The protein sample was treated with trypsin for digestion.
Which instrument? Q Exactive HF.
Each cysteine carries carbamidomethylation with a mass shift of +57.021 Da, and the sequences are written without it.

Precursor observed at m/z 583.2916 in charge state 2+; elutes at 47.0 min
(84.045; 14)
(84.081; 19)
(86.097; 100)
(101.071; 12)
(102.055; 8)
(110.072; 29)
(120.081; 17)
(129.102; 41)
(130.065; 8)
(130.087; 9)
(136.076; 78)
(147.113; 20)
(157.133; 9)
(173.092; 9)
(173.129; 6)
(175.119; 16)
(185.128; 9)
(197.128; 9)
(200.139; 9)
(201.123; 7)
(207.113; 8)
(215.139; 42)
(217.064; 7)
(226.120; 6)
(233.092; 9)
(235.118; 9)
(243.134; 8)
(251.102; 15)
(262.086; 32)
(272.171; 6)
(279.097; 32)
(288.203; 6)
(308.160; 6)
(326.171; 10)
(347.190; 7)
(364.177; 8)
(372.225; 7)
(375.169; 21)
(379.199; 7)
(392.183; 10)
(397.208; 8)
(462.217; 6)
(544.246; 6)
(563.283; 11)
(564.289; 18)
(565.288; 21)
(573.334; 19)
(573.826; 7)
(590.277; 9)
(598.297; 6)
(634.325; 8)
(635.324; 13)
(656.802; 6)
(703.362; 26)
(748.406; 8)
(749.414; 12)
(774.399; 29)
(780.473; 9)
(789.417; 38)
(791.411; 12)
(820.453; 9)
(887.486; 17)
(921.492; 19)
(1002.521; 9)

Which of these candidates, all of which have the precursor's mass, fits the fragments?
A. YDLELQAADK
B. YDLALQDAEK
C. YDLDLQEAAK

B, that is, YDLALQDAEK.

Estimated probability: 99%
Identified fragments:
| m/z | ion |
|---|---|
| 147.113 | y1 |
| 347.190 | y3 |
| 462.217 | y4 |
| 590.277 | y5 |
| 703.362 | y6 |
| 774.399 | y7 |
| 887.486 | y8 |
| 1002.521 | y9 |
| 279.097 | b2 |
| 392.183 | b3 |
| 129.102 | y1-H2O |
| 130.087 | y1-NH3 |
| 251.102 | a2 |
| 84.045 | E-H2O immonium |
| 84.081 | K-NH3 immonium |
| 86.097 | L/I immonium |
| 101.071 | Q immonium |
| 102.055 | E immonium |
| 136.076 | Y immonium |